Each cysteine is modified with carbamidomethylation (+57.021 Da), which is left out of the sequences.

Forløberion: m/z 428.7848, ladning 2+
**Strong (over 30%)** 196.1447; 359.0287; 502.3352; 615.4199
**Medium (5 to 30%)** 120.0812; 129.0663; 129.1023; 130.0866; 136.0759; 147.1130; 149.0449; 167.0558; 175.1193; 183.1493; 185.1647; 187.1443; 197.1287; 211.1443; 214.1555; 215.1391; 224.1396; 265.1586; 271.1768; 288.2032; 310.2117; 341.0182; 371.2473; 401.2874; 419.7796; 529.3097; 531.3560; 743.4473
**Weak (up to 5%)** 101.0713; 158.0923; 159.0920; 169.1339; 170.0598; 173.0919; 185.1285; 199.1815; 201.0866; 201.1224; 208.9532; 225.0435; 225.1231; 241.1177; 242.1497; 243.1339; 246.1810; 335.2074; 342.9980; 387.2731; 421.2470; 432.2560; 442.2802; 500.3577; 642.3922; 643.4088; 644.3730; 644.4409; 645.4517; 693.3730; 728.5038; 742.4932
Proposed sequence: QLLTLLR [99%]
Mods: none
Mass error: +1.0 ppm
Share of listed intensity explained: 32%
Cleavages seen: 6 of 6
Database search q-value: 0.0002
Protein match: Putative uncharacterized protein CXorf42 (NKAPP1, Q8N9T2)
Organism: Homo sapiens
Residues whose order the peaks leave open: none
Assignments:
175.1193	y1
288.2032	y2
401.2874	y3
502.3352	y4
615.4199	y5
728.5038	y6
242.1497	b2
158.0923	y1-NH3
271.1768	y2-NH3
224.1396	b2-H2O
225.1231	b2-NH3
101.0713	a1
214.1555	a2
419.7796	precursor-H2O 2+

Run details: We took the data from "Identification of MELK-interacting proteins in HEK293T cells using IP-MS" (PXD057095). Derived from Homo sapiens. Sample details: strain: HEK293T; material: cell lysate; extract: anti-FLAG immunoprecipitate, 3×FLAG peptide eluate; time: 48 h after transfection. Proteins were proteolysed with trypsin. Instrument and fragmentation method: Q Exactive HF, HCD.